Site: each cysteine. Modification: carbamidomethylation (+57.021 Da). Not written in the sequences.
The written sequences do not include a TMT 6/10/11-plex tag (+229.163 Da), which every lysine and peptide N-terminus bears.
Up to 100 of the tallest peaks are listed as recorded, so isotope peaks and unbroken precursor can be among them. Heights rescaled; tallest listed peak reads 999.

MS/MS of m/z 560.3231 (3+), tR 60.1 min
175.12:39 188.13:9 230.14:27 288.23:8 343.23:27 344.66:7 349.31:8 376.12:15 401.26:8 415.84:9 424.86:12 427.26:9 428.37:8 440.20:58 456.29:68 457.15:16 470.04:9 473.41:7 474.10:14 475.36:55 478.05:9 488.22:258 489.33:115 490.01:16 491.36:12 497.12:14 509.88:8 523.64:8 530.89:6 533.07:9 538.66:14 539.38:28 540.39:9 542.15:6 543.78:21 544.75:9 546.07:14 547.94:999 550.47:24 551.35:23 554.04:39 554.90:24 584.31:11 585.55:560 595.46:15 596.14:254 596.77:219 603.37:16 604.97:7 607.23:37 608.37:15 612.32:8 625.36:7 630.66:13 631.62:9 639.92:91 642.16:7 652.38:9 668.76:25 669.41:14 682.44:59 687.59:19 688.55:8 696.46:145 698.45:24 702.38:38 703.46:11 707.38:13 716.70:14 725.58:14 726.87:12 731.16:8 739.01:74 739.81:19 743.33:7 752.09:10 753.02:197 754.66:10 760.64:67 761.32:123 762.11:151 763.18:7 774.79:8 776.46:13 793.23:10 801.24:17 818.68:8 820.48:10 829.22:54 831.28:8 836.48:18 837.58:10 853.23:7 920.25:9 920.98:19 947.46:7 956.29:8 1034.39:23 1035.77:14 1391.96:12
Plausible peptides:
1. LLELQEVDSLLR + a sodium ion in place of a proton (+21.982 Da) (site open) [probable, 90%]
Measured neutral mass: 1677.947 Da
Assignments: 175.12 is y1, 488.22 is y4, 702.38 is y6, 547.94 is y9++, 668.76 is y11++, 343.23 is b1, 456.29 is b2, 585.55 is b3, 698.45 is b4, 596.14 is b8++, 639.92 is b9++, 696.46 is b10++, 753.02 is b11++, 457.15 is b2 iso1, 703.46 is y6 iso1

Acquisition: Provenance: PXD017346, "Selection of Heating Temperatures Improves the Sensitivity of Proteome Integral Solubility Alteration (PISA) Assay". The sample comes from Homo sapiens. The peptides come from proteins digested with trypsin. Tandem mass spectra were obtained on Orbitrap Fusion by means of CID fragmentation. Expect fragment mass errors of up to 0.5 m/z.